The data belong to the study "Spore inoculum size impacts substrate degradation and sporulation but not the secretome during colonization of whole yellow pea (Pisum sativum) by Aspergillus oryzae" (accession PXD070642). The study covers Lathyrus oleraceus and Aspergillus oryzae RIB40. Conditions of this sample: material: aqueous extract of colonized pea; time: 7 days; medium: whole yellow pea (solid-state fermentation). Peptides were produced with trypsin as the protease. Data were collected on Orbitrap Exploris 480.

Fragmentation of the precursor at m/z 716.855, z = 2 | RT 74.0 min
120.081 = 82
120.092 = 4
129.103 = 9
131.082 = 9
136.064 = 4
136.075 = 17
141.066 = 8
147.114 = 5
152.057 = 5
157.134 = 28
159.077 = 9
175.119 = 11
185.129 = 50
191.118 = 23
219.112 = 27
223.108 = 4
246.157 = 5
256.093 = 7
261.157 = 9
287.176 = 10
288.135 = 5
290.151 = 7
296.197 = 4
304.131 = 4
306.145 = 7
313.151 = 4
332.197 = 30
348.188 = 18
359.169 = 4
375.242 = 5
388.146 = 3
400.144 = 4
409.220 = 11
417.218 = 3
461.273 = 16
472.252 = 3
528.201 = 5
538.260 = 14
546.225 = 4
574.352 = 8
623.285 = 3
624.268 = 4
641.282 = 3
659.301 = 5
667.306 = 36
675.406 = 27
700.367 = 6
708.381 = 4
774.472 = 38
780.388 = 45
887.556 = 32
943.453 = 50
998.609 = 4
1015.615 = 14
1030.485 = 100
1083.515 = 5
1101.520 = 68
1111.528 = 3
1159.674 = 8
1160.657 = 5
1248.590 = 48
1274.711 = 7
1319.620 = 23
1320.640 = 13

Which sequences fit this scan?
IAFASYLEEYAR
Match confidence: 99%

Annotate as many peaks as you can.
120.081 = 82 F immonium
120.092 = 4 n/a
129.103 = 9 n/a
131.082 = 9 n/a
136.064 = 4 n/a
136.075 = 17 Y immonium
141.066 = 8 n/a
147.114 = 5 n/a
152.057 = 5 n/a
157.134 = 28 a2
159.077 = 9 n/a
175.119 = 11 y1
185.129 = 50 b2
191.118 = 23 int(AF-CO)
219.112 = 27 int(AF)
223.108 = 4 n/a
246.157 = 5 y2
256.093 = 7 n/a
261.157 = 9 n/a
287.176 = 10 n/a
288.135 = 5 int(FAS-H2O)
290.151 = 7 int(AFA)
296.197 = 4 n/a
304.131 = 4 n/a
306.145 = 7 int(FAS)
313.151 = 4 n/a
332.197 = 30 b3
348.188 = 18 n/a
359.169 = 4 n/a
375.242 = 5 n/a
388.146 = 3 n/a
400.144 = 4 n/a
409.220 = 11 y3
417.218 = 3 n/a
461.273 = 16 n/a
472.252 = 3 b5-H2O
528.201 = 5 n/a
538.260 = 14 y4
546.225 = 4 n/a
574.352 = 8 n/a
623.285 = 3 n/a
624.268 = 4 n/a
641.282 = 3 n/a
659.301 = 5 n/a
667.306 = 36 y5
675.406 = 27 n/a
700.367 = 6 n/a
708.381 = 4 n/a
774.472 = 38 n/a
780.388 = 45 y6
887.556 = 32 n/a
943.453 = 50 y7
998.609 = 4 n/a
1015.615 = 14 n/a
1030.485 = 100 y8
1083.515 = 5 y9-H2O
1101.520 = 68 y9
1111.528 = 3 n/a
1159.674 = 8 n/a
1160.657 = 5 n/a
1248.590 = 48 y10
1274.711 = 7 n/a
1319.620 = 23 y11
1320.640 = 13 n/a
Further peaks fit a co-eluting peptide: GTDGSQIVTILSNK/2 at m/z 716.89, with y1 = 147.114; b2 = 159.077; y2 = 261.157; y3 = 348.188; y4 = 461.273; y5 = 574.352; b7 = 659.301; y6 = 675.406; y7 = 774.472; y8 = 887.556; y9 = 1015.615; y11 = 1159.674